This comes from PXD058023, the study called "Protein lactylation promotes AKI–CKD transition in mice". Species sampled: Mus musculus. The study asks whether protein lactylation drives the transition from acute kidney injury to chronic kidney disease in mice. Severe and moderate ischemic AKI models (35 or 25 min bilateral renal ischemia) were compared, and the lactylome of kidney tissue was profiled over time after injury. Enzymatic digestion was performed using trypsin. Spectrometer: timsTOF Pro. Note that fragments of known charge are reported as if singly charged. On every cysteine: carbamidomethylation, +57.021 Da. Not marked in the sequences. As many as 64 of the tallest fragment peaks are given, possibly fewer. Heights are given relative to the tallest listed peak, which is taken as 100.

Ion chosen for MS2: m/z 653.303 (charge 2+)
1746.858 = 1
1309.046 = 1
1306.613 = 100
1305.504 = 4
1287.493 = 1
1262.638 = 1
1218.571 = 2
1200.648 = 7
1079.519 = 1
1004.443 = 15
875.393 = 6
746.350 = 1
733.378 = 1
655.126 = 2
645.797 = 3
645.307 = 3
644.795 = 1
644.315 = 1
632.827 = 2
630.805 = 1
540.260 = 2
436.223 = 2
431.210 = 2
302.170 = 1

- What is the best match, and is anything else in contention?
  SK[+86.0368]EEFYSMAK
Conf.: high
Lower-ranked matches: nothing close

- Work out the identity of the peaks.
  302.170 (b2) | 431.210 (b3) | 436.223 (y4) | 644.795 (precursor-NH3 2+) | 746.350 (y6) | 875.393 (y7) | 1004.443 (y8) | 1218.571 (y9)